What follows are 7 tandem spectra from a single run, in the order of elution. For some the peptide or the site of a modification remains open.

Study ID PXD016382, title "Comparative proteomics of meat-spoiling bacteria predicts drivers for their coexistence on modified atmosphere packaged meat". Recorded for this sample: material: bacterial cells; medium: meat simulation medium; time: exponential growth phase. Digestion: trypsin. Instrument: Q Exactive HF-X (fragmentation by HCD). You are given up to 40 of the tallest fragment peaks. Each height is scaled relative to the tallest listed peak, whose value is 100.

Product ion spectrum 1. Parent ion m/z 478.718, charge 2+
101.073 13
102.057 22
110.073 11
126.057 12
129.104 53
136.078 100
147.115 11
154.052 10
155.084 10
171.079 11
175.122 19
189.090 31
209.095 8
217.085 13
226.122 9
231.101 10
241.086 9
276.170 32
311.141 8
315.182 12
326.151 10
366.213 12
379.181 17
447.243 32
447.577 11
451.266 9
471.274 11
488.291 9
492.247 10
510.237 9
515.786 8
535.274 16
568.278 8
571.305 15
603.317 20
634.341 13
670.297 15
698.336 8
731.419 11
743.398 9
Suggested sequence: EEYGVGM(+15.99)R, probability 98%
PTMs: oxidation on M7 | Molecular formula: C39H61N11O15S | Calculated monoisotopic mass: 955.4069 Da | Matched intensity: 31% | Cleavages seen: 4 of 7 | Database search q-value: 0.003 | Measured neutral mass: 955.421 Da
Annotated peaks: 175.122: y1; 379.181: y3; 535.274: y5; 698.336: y6; 241.086: b2-H2O; 102.057: a1; 231.101: a2; 136.078: imm. Y

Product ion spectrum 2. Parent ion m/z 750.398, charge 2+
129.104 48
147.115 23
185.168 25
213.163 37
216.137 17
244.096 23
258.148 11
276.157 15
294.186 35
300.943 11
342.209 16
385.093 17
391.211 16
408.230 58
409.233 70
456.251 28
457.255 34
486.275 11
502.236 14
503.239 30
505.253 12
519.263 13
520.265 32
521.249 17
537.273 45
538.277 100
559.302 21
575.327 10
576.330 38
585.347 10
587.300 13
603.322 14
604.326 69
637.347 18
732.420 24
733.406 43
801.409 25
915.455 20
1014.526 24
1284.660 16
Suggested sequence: SKGNVVNPDDVVEK, probability 90%
PTMs: none | Molecular formula: C63H106N18O24 | Calculated monoisotopic mass: 1498.7627 Da | Matched intensity: 20% | Cleavages seen: 6 of 13 | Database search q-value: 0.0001 | Measured neutral mass: 1498.781 Da
Annotated peaks: 147.115: y1; 276.157: y2; 801.409: y7; 915.455: y8; 1014.526: y9; 1284.660: y12; 216.137: b2; 486.275: b5; 585.347: b6; 129.104: y1-H2O; 258.148: y2-H2O

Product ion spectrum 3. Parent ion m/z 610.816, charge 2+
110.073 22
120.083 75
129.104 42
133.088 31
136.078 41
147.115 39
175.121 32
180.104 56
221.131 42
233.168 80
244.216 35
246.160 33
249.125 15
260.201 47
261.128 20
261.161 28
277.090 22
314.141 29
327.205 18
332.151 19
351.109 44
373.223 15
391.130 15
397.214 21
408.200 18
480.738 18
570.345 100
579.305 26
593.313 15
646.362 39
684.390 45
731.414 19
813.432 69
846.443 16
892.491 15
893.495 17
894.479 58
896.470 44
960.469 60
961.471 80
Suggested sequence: FLM(+15.99)ENPQVAR, probability 99%
PTMs: oxidation on M3 | Molecular formula: C53H85N15O16S | Calculated monoisotopic mass: 1219.6019 Da | Matched intensity: 41% | Cleavages seen: 6 of 9 | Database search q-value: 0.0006 | Measured neutral mass: 1219.617 Da
Annotated peaks: 175.121: y1; 246.160: y2; 570.345: y5; 684.390: y6; 813.432: y7; 960.469: y8; 480.738: y8^2; 261.161: b2; 408.200: b3; 896.470: y8-CH4SO; 233.168: a2; 120.083: imm. F

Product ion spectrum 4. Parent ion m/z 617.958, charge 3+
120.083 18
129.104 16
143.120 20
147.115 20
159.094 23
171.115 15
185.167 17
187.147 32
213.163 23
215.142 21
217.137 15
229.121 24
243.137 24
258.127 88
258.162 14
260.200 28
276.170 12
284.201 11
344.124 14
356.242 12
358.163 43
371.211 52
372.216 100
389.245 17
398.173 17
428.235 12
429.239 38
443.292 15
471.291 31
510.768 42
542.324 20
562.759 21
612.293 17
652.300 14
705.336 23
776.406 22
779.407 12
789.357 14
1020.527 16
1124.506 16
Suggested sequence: GGNDVWVSTFHSMC(+57.02)VR, probability 90%
PTMs: carbamidomethylation on C14 | Molecular formula: C79H118N24O24S2 | Calculated monoisotopic mass: 1850.8192 Da | Matched intensity: 16% | Cleavages seen: 6 of 15 | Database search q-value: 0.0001 | Measured neutral mass: 1850.852 Da
Annotated peaks: 652.300: y5; 789.357: y6; 1124.506: y9; 562.759: y9^2; 612.293: y10^2; 705.336: y11^2; 344.124: b4; 120.083: imm. F; 159.094: imm. W

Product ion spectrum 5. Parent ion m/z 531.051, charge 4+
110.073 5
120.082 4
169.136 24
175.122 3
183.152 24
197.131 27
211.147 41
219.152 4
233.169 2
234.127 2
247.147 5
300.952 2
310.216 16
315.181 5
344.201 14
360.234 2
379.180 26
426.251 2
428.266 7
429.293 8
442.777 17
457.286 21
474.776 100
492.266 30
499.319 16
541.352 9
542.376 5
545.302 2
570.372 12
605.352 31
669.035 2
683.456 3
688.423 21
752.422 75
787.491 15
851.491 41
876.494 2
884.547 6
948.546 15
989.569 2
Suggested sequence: VQFIHAADLHLDSPFIGLK, probability 60%
Measured neutral mass: 2120.175 Da
Annotated peaks: 876.494: y8; 989.569: y9; 545.302: y15^3; 110.073: imm. H; 120.082: imm. F

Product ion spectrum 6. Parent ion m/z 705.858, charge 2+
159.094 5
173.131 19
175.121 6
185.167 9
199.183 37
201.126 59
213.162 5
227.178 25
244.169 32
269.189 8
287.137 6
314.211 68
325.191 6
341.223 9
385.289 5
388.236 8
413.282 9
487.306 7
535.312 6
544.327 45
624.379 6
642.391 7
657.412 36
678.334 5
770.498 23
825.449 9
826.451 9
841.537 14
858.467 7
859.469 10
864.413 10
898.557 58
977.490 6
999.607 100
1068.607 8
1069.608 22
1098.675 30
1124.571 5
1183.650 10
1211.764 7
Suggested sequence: TGQFLWMDLGSR, probability 90%
PTMs: none | Molecular formula: C63H95N17O18S | Calculated monoisotopic mass: 1409.6762 Da | Matched intensity: 6% | Cleavages seen: 5 of 11 | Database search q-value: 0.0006 | Measured neutral mass: 1409.701 Da
Annotated peaks: 175.121: y1; 678.334: y6; 977.490: y8; 1124.571: y9; 287.137: b3; 864.413: b7; 159.094: imm. W

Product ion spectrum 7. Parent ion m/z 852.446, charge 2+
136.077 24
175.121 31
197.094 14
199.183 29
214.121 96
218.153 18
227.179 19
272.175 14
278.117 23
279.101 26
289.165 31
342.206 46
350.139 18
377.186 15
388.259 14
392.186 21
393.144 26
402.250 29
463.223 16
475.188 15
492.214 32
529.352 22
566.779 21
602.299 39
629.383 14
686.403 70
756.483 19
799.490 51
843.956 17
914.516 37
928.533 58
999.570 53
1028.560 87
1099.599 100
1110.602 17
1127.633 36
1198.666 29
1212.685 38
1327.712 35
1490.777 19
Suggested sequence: VNYDLANDLGNLLNR, probability 90%
PTMs: none | Molecular formula: C73H118N22O25 | Calculated monoisotopic mass: 1702.8638 Da | Matched intensity: 64% | Cleavages seen: 12 of 14 | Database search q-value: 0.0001 | Measured neutral mass: 1702.877 Da
Annotated peaks: 175.121: y1; 289.165: y2; 402.250: y3; 629.383: y5; 686.403: y6; 799.490: y7; 914.516: y8; 1028.560: y9; 1099.599: y10; 1212.685: y11; 1327.712: y12; 1490.777: y13; 214.121: b2; 377.186: b3; 492.214: b4; 197.094: b2-NH3; 475.188: b4-NH3; 278.117: int NY; 279.101: int YD; 392.186: int YDL; 393.144: int NYD; 463.223: int YDLA; 136.077: imm. Y
Further peaks fit a co-eluting peptide: LLDYAQAGDNIGALLR (2+, m/z 851.97): 227.179: b2; 342.206: b3; 529.352: y5; 756.483: y7; 928.533: y9; 999.570: y10; 1127.633: y11; 1198.666: y12